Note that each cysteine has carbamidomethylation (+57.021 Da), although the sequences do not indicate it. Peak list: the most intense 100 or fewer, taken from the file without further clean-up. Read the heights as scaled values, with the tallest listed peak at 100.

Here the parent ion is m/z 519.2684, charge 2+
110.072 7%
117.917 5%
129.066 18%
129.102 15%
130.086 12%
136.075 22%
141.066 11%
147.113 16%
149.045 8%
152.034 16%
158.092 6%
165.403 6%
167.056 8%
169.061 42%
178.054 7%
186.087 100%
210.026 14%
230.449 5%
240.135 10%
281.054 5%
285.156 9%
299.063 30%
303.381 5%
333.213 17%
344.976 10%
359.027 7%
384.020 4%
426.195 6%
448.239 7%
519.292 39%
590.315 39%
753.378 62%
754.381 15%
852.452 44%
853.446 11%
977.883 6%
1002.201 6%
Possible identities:
1. GQVYAADSVK [99%]
Theoretical neutral mass: 1036.5189 Da | Backbone bonds with an ion: 6 of 9 | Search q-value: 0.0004 | Measured neutral mass: 1036.522 Da | Order not fixed by the main ion series: G1-Q2, S8-V9
Annotation:
| m/z | ion |
|---|---|
| 186.087 | b2 |
| 753.378 | y7 |
| 852.452 | y8 |
| 169.061 | b2-17 |
| 590.315 | y6 |
| 136.075 | immonium Y |
| 333.213 | y3 |
| 147.113 | y1 |
| 129.102 | y1-18 |
| 754.381 | y7+i |
| 130.086 | y1-17 |
| 285.156 | b3 |
| 448.239 | y4 |
| 158.092 | a2 |

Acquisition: Protein cleavage by trypsin. The measurements used Q Exactive as the mass spectrometer and HCD for fragmentation.